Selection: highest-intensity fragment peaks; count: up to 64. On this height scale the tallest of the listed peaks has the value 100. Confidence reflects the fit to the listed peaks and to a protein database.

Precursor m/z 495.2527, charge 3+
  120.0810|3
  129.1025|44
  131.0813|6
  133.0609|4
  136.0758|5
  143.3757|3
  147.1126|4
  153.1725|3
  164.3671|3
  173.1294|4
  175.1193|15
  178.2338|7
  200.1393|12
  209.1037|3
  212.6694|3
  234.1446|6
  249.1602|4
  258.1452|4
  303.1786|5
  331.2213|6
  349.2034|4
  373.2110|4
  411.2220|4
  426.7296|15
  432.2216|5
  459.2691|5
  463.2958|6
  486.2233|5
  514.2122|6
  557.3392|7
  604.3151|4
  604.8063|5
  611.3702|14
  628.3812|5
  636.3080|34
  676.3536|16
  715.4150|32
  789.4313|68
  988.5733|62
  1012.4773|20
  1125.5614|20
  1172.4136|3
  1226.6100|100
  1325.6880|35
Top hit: GTVTLC[Carbamidomethyl]PTHADRR
Probability correct: 0.99
PTMs: carbamidomethylation on C6
Molecular formula: C60H102N22O20S
Calculated monoisotopic mass: 1482.7361 Da
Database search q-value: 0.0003
Peaks accounted for:
  120.0810|3 <unassigned>
  129.1025|44 <unassigned>
  131.0813|6 <a2+>
  133.0609|4 <unassigned>
  136.0758|5 <unassigned>
  143.3757|3 <unassigned>
  147.1126|4 <unassigned>
  153.1725|3 <unassigned>
  164.3671|3 <unassigned>
  173.1294|4 <unassigned>
  175.1193|15 <y1+>
  178.2338|7 <unassigned>
  200.1393|12 <unassigned>
  209.1037|3 <unassigned>
  212.6694|3 <unassigned>
  234.1446|6 <unassigned>
  249.1602|4 <unassigned>
  258.1452|4 <b3+>
  303.1786|5 <unassigned>
  331.2213|6 <y2+>
  349.2034|4 <unassigned>
  373.2110|4 <unassigned>
  411.2220|4 <unassigned>
  426.7296|15 <y7++>
  432.2216|5 <unassigned>
  459.2691|5 <unassigned>
  463.2958|6 <unassigned>
  486.2233|5 <unassigned>
  514.2122|6 <unassigned>
  557.3392|7 <unassigned>
  604.3151|4 <unassigned>
  604.8063|5 <y10-H2O++>
  611.3702|14 <unassigned>
  628.3812|5 <unassigned>
  636.3080|34 <unassigned>
  676.3536|16 <unassigned>
  715.4150|32 <unassigned>
  789.4313|68 <unassigned>
  988.5733|62 <unassigned>
  1012.4773|20 <y8+>
  1125.5614|20 <y9+>
  1172.4136|3 <unassigned>
  1226.6100|100 <y10+>
  1325.6880|35 <y11+>

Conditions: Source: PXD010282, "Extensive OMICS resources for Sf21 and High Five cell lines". The study's record names Spodoptera frugiperda and Trichoplusia ni. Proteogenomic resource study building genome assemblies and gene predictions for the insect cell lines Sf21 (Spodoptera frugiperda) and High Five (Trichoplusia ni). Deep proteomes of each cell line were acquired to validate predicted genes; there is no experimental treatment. Experimental condition: strain: High Five; material: cells; extract: tryptic peptides, high pH reversed-phase prefractionated; method: MaxQuant Andromeda peak list, HCD FTMS. The peptides come from proteins digested with trypsin. Fragment peaks have been charge-reduced to 1+ wherever their charge could be determined.